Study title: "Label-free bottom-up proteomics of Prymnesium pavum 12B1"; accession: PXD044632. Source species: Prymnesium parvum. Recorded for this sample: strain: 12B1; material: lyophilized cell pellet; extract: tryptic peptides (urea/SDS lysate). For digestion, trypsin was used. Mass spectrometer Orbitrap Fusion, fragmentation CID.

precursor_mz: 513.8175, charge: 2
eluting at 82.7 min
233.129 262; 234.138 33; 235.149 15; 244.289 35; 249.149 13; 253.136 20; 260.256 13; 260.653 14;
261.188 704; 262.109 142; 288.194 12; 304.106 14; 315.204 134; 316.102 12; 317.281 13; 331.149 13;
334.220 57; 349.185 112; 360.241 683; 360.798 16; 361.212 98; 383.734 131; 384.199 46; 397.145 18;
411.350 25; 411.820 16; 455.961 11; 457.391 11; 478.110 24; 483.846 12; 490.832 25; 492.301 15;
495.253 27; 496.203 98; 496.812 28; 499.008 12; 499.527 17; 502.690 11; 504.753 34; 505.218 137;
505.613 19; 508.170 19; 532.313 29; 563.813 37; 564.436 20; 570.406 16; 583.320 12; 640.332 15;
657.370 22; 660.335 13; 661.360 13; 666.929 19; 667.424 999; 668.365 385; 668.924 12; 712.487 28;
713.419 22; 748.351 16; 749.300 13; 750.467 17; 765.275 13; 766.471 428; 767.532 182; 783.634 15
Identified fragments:
  667.424 y7
  360.241 b3
  766.471 y8
  315.204 y3
  383.734 y8++
  334.220 y7++
Putative peptide: LFVPAALAPK
Confidence: 0.85
PTMs: none
Monoisotopic mass: 1025.6274 Da
Precursor error: -6.7 ppm
Explained intensity: 44%
Backbone bonds with an ion: 3 of 9
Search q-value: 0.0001
Neutral mass: 1025.620 Da
Order not fixed by the main ion series: L1-F2, P4-L7, A8-K10